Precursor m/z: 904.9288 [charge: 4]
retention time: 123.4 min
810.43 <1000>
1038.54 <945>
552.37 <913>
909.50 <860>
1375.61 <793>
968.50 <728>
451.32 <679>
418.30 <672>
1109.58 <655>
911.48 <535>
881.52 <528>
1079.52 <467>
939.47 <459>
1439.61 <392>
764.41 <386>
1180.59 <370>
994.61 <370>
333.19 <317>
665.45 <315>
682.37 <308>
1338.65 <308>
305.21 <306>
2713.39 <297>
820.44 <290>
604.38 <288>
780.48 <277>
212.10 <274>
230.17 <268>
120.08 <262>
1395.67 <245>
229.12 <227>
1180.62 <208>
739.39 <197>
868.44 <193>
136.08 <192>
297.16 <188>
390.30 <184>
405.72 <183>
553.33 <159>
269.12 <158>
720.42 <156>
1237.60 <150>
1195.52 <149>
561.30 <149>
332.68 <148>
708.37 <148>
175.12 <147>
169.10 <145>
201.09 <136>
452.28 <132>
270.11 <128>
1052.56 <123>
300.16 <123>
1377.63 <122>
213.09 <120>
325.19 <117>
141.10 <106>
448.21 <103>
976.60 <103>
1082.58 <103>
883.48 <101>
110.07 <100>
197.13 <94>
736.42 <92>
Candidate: [TMTpro]-FTEQVEAAVEALSSDPAQPM[Oxidation]DENEFIDASR - 99%
Modifications: a TMTpro tag on the N-terminus and oxidation on M20
Elemental formula: C148[13C]7H239N37[15N]2O58S
Calculated monoisotopic mass: 3615.6847 Da
Mass error: +0.4 ppm
Protein's organism: Mus musculus
Observed mass: 3615.686 Da
Identified fragments:
810.43 <1000> = b4
1038.54 <945> = b6
552.37 <913> = ?
909.50 <860> = b5
1375.61 <793> = y12-CH4SO
968.50 <728> = ?
451.32 <679> = ?
418.30 <672> = ?
1109.58 <655> = b7
911.48 <535> = ?
881.52 <528> = ?
1079.52 <467> = ?
939.47 <459> = ?
1439.61 <392> = y12
764.41 <386> = ?
1180.59 <370> = ?
994.61 <370> = ?
333.19 <317> = y3
665.45 <315> = ?
682.37 <308> = b3
1338.65 <308> = ?
305.21 <306> = intact tag
2713.39 <297> = ?
820.44 <290> = ?
604.38 <288> = ?
780.48 <277> = ?
212.10 <274> = ?
230.17 <268> = ?
120.08 <262> = immonium F
1395.67 <245> = ?
229.12 <227> = ?
1180.62 <208> = b8
739.39 <197> = ?
868.44 <193> = ?
136.08 <192> = ?
297.16 <188> = internal PAQ
390.30 <184> = ?
405.72 <183> = ?
553.33 <159> = b2
269.12 <158> = ?
720.42 <156> = ?
1237.60 <150> = ?
1195.52 <149> = y10
561.30 <149> = y5
332.68 <148> = ?
708.37 <148> = y6
175.12 <147> = y1
169.10 <145> = ?
201.09 <136> = ?
452.28 <132> = b1
270.11 <128> = ?
1052.56 <123> = ?
300.16 <123> = internal VEA
1377.63 <122> = ?
213.09 <120> = ?
325.19 <117> = ?
141.10 <106> = ?
448.21 <103> = y4
976.60 <103> = ?
1082.58 <103> = ?
883.48 <101> = ?
110.07 <100> = ?
197.13 <94> = ?
736.42 <92> = ?
Apparently also in the isolation window: [TMTpro]-IWC[Carbamidomethyl]FGPDGTGPNILTDITK[TMTpro], charge 3, m/z 905.16; its peaks: y1 451.32, y2 552.37, b2 604.38, y3 665.45, b3 764.41, y4 780.48, y5 881.52, b4 911.48, b5 968.50, y6 994.61, b8 1237.60, b9 1338.65, b10 1395.67

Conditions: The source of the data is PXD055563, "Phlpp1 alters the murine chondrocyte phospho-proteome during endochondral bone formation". The biological source of the sample is Mus musculus. Conditions of this sample: material: chondrocytes; extract: total protein (unenriched); fraction: 06. Protease for the digest: trypsin. Acquired on Orbitrap Fusion Lumos.